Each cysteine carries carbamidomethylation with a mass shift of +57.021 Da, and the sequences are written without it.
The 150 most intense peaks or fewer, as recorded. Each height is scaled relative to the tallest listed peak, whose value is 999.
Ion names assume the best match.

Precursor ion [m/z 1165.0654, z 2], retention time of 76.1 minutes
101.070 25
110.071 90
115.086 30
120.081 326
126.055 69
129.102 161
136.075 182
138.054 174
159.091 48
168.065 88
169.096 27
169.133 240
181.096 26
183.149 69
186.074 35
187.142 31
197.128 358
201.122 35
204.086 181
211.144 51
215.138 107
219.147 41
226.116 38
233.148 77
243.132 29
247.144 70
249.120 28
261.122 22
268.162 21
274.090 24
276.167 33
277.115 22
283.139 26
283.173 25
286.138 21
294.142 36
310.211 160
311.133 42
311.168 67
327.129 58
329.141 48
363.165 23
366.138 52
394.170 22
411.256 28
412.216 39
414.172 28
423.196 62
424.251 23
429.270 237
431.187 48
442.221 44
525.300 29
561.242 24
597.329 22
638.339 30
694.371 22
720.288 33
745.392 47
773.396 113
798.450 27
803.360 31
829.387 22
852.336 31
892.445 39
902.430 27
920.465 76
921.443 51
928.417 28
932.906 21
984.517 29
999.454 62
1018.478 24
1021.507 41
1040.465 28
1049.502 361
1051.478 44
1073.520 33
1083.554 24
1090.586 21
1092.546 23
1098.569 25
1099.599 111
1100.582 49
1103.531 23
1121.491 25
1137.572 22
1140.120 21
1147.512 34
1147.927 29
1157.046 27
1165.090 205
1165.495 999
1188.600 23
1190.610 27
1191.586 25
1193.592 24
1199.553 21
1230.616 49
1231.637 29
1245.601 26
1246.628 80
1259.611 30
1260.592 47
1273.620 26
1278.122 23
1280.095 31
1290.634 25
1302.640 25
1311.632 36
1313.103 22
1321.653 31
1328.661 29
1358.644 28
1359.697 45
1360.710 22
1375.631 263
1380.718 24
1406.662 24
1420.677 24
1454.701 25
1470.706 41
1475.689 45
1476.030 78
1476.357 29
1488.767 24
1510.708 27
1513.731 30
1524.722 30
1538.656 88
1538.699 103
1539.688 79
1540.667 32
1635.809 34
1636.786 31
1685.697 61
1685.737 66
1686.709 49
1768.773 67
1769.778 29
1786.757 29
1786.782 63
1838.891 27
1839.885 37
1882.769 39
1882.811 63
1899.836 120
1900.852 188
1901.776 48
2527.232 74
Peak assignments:
immonium H	110.071
immonium F	120.081
immonium Y	136.075
y2-H2O	215.138
a2	219.147
y2	233.148
b2	247.144
internal PVL	310.211
internal NPV	311.168
internal PND	327.129
internal FTN	363.165
y4-H2O	411.256
internal TNPV	412.216
internal NPVL	424.251
y4	429.270
y5-H2O	525.300
internal EFHF	561.242
b6	773.396
b7	920.465
b16 2+	999.454
a8	1021.507
b17-NH3 2+	1040.465
b8	1049.502
b10	1260.592
b11	1375.631
b12	1538.699
b13	1685.737
b14-H2O	1768.773
b14-H2O iso1	1769.778
b14	1786.782
b15-H2O	1882.811
b15	1900.852
Peptide call: FVLEFHFEPNDYFTNPVLT
Est. probability: 99%
Mods: none; Elemental formula: C113H153N23O31; Theoretical neutral mass: 2328.1103 Da; Explained intensity: 33%; Organism: Mus musculus; Precursor neutral mass: 2328.116 Da

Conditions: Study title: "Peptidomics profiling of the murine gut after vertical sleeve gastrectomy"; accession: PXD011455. The material is from Mus musculus. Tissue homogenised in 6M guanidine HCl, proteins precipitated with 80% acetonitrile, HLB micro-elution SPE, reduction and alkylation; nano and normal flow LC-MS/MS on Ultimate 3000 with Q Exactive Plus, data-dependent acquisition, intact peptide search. Sample details: extract: 80% acetonitrile supernatant, HLB solid phase extraction, reduced and alkylated peptides. Take into account that no protease digestion was applied to these peptides.